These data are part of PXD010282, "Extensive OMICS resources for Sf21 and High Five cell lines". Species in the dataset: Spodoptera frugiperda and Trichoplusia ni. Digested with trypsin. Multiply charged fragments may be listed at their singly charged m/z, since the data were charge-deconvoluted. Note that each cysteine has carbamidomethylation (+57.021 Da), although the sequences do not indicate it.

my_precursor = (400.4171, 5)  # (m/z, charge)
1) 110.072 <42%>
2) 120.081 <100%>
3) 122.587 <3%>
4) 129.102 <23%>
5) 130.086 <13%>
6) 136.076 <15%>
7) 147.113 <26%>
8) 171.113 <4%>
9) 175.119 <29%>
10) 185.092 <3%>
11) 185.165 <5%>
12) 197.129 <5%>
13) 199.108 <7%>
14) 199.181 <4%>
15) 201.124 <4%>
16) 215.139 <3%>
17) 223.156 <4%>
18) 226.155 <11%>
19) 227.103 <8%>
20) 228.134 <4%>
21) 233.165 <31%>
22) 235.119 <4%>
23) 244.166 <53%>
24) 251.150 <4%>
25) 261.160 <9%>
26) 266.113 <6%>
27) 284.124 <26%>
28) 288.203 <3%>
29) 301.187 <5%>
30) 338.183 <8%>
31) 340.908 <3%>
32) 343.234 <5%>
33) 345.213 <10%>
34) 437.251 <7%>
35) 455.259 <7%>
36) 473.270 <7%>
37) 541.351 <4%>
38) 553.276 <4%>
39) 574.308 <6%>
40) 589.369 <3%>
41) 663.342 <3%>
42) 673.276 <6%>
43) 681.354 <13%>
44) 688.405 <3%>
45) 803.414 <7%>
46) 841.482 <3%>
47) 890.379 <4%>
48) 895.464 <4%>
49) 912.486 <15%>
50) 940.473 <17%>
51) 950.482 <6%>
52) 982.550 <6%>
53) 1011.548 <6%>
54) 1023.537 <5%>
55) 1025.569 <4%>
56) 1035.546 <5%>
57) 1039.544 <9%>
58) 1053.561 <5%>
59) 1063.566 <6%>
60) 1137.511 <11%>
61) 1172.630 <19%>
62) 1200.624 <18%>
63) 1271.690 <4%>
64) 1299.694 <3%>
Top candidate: FLNTSHIHLHVPEGATPK, 99%
Formula: C91H140N26O25
Calculated mass: 1997.0483 Da
Precursor mass error: +0.4 ppm
Matched intensity: 68%
Bond coverage: 9 of 17
Residues whose order the peaks leave open: F1-L2, N3-H8, P12-E13, G14-A15
Annotated peaks:
- immonium F, 120.081
- y(2), 244.166
- immonium H, 110.072
- a(2), 233.165
- int(PEG), 284.124
- y(1), 147.113
- y(1)-H2O, 129.102
- a(10), 1172.630
- b(10), 1200.624
- y(1)-NH3, 130.086
- y(7)-H2O, 681.354
- y(2)-H2O, 226.155
- y(3), 345.213
- b(2), 261.160
- int(PE), 227.103
- int(SHI), 338.183
- y(5)-H2O, 455.259
- y(5), 473.270
- int(TP), 199.108
- b(8), 950.482
- int(PEG-H2O), 266.113
- b(9), 1063.566
- int(VP), 197.129
- y(5)-H2O²⁺, 228.134
- int(HI), 251.150
- int(TP-CO), 171.113
- int(HI-CO), 223.156
- b(11), 1299.694
- y(2)²⁺, 122.587